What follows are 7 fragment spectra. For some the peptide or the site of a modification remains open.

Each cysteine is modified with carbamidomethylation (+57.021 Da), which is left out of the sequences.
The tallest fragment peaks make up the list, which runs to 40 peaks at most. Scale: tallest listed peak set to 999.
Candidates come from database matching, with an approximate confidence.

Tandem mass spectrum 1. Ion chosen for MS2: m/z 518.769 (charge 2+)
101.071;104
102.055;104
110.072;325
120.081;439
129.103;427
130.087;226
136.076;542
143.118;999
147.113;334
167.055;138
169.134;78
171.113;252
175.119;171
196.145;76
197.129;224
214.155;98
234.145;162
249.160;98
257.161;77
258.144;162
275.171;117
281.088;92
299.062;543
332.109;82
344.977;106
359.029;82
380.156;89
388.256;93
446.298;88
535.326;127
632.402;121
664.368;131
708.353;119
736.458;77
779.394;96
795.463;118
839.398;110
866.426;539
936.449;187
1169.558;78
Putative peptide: GLSDEFLQK
Assignment confidence: near certain
Molecular formula: C46H73N11O16
Intensity explained: 54%
Backbone bonds with an ion: 7 of 8
Source protein: Paraflagellar rod protein, putative (28H13.515, Q586U8)
Organism: Trypanosoma brucei
Fragment matches: 101.071 = imm. Q, 102.055 = imm. E, 120.081 = imm. F, 129.103 = y1-H2O, 130.087 = y1-NH3, 143.118 = a2, 147.113 = y1, 171.113 = b2, 257.161 = y2-H2O, 258.144 = b3, 275.171 = y2, 332.109 = int SDE, 388.256 = y3, 535.326 = y4, 664.368 = y5, 779.394 = y6, 866.426 = y7

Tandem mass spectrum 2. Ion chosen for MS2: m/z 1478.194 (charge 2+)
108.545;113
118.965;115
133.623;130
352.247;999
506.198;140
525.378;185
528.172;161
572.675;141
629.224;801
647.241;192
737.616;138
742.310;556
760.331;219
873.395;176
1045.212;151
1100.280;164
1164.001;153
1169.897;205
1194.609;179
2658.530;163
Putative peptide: [-17.0265]-QEASM[+15.9949]TILDEVTLNCGPSFAVMLSSQK
Assignment confidence: toss-up
Fragment matches: 528.172 = b5-H2O, 629.224 = b6-H2O, 647.241 = b6, 742.310 = b7-H2O, 760.331 = b7, 873.395 = b8, 1194.609 = y11

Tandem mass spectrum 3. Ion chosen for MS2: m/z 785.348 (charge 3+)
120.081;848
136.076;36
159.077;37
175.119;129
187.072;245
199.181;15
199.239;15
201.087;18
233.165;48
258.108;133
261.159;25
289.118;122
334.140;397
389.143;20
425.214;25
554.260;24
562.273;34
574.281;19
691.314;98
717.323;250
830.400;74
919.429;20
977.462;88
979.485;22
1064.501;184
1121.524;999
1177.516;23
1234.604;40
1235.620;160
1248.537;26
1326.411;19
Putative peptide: DAAMVSMGTEIAEEDIENICR
Assignment confidence: very likely
Molecular formula: C94H156N26O38S3
Intensity explained: 18%
Backbone bonds with an ion: 9 of 20
Source protein: Nucleolar RNA binding protein, putative (Tb09.160.3820, Q38F23)
Organism: Trypanosoma brucei
Fragment matches: 159.077 = a2, 175.119 = y1, 187.072 = b2, 258.108 = b3, 389.143 = b4, 562.273 = y4, 691.314 = y5, 919.429 = y7, 1177.516 = b12, 1248.537 = y10

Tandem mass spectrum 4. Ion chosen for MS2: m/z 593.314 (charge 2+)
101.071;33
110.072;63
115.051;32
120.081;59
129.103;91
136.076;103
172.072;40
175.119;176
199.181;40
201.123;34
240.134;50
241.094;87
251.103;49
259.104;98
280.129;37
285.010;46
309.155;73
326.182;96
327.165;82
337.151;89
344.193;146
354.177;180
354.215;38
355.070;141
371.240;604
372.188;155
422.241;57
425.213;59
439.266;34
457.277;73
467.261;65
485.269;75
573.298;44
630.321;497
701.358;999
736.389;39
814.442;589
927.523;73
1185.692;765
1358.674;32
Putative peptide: GGGSLIAGSDPVR
Assignment confidence: near certain
Molecular formula: C49H84N16O18
Intensity explained: 66%
Backbone bonds with an ion: 9 of 12
Source protein: Flagellar attachment zone protein 1 conserved domain-containing protein (1F7.250, Q586D0)
Organism: Trypanosoma brucei
Fragment matches: 115.051 = b2, 172.072 = b3, 175.119 = y1, 201.123 = int SL, 241.094 = b4-H2O, 259.104 = b4, 344.193 = a5, 354.177 = b5-H2O, 354.215 = y3-NH3, 371.240 = y3, 372.188 = b5, 457.277 = a6, 467.261 = b6-H2O, 485.269 = b6, 573.298 = y5, 630.321 = y6, 701.358 = y7, 814.442 = y8, 927.523 = y9

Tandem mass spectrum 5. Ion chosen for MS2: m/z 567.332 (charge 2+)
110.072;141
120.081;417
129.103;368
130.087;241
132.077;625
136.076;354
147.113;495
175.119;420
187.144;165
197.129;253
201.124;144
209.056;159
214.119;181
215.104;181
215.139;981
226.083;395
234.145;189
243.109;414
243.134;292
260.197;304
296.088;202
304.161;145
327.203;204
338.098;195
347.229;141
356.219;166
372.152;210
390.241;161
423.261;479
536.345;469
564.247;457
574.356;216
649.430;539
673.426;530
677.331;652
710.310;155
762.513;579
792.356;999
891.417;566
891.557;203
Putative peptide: NQEIILYLK
Assignment confidence: near certain
Molecular formula: C53H88N12O15
Intensity explained: 38%
Backbone bonds with an ion: 7 of 8
Source protein: Proteasome regulatory non-ATP-ase subunit 2 (Tb11.01.0960, Q384A6)
Organism: Trypanosoma brucei
Fragment matches: 129.103 = y1-H2O, 130.087 = y1-NH3, 136.076 = imm. Y, 147.113 = y1, 226.083 = b2-NH3, 243.109 = b2, 260.197 = y2, 356.219 = int EII, 372.152 = b3, 390.241 = int ILY, 423.261 = y3, 536.345 = y4, 649.430 = y5, 762.513 = y6, 891.557 = y7

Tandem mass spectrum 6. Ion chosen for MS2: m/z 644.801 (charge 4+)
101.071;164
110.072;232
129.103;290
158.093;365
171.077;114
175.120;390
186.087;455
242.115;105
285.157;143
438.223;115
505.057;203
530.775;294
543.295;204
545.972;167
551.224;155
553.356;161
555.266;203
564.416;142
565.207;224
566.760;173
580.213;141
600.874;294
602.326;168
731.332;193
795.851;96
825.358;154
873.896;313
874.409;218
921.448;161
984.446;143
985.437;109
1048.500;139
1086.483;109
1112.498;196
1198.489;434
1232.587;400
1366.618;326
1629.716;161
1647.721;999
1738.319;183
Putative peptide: GSHRPVASEQSDGGVGAGGSVEEHNR
Assignment confidence: toss-up
Fragment matches: 101.071 = imm. Q, 110.072 = imm. H, 158.093 = y1-NH3, 175.120 = y1, 438.223 = b4, 555.266 = y4, 921.448 = b9, 984.446 = y9, 1112.498 = y11

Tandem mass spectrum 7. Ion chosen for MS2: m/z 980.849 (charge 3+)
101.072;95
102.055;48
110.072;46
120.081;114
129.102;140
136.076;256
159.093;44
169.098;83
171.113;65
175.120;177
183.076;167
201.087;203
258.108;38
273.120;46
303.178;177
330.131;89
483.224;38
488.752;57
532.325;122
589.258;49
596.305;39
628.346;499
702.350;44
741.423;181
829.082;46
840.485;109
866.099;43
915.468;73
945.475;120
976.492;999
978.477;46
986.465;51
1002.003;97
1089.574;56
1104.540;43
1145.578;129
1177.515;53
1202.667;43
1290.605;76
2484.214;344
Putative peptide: APTNFASVLIDHLNSASLIPTMDLFPR
Assignment confidence: toss-up
Fragment matches: 110.072 = imm. H, 120.081 = imm. F, 169.098 = b2, 175.120 = y1, 273.120 = int NSA, 488.752 = y8++, 532.325 = y4, 976.492 = y8, 1089.574 = y9, 1202.667 = y10

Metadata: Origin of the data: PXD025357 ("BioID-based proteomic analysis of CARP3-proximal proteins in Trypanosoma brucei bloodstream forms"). The origin of the sample is Trypanosoma brucei. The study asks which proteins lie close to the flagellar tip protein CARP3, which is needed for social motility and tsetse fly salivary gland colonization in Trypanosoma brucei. Protease for the digest: trypsin. Measured on Q Exactive. These are deconvoluted peaks, so an ion of higher charge, the precursor included, can appear at its 1+ m/z.